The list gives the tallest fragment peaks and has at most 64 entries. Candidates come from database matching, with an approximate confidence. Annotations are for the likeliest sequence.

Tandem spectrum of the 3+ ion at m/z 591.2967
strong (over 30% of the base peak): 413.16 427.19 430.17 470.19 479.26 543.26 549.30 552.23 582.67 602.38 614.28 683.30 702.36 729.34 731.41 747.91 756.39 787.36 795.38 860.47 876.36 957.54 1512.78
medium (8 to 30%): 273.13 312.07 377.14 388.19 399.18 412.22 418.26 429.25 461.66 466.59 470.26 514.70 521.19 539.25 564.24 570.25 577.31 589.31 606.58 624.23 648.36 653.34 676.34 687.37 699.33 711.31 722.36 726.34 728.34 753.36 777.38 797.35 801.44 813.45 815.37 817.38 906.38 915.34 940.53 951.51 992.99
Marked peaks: 418.26 (y4); 602.38 (y6); 731.41 (y7); 860.47 (y8); 957.54 (y9); 479.26 (y9^2); 430.17 (b3); 543.26 (b4); 614.28 (b5); 728.34 (b6); 815.37 (b7); 470.26 (y9-H2O^2); 711.31 (b6-NH3); 797.35 (b7-H2O); 399.18 (b7-H2O^2); 273.13 (a2); 787.36 (a7)
Top hit: HYEIANSPEEAISLAK (very high, 99%)
PTMs: none
Elemental formula: C78H122N20O27
Share of listed intensity explained: 34%
Cleavage: one end was not made by the enzyme
Residues the ladder does not order: H1-E3, A11-I12, S13-K16

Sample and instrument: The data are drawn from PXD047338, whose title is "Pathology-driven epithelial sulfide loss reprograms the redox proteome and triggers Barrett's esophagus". The sample was sourced from Homo sapiens. Protein cleavage by trypsin. The instrument in this experiment was timsTOF Pro 2.